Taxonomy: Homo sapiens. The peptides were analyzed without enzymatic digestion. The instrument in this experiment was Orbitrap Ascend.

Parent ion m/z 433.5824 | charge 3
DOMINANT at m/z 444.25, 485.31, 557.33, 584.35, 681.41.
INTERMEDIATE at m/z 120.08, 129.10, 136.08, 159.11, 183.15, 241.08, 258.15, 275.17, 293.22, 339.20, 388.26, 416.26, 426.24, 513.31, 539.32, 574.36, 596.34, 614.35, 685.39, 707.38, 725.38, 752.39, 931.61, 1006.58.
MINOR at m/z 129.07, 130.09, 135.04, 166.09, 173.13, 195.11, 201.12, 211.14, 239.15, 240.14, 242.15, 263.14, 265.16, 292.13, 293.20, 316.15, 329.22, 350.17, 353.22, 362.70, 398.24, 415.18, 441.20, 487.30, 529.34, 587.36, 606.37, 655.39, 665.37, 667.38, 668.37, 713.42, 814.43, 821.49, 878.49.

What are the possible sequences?
KSIDLQEPLQK (secure, 99%)

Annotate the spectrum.
y4+ = 485.31, b4+ = 444.25, b5+ = 557.33, y5-H2O+ = 596.34, y2-NH3+ = 258.15, y1-H2O+ = 129.10, b6+ = 685.39, int. PLQ = 339.20, y6-NH3+ = 725.38, y5+ = 614.35, y2+ = 275.17, y3+ = 388.26, b4-H2O+ = 426.24, int. PL-CO = 183.15, b5-H2O+ = 539.32, b3+ = 329.22, b6-NH3+ = 668.37, int. LQ = 242.15, int. SI = 201.12, y1-NH3+ = 130.09, a5+ = 529.34, int. SID = 316.15, int. SI-CO = 173.13, b7+ = 814.43, y6-H2O++ = 362.70, int. PL = 211.14, b6-H2O+ = 667.38

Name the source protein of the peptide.
Bifunctional UDP-N-acetylglucosamine 2-epimerase/N-acetylmannosamine kinase (GNE, Q9Y223), residues 375 to 385.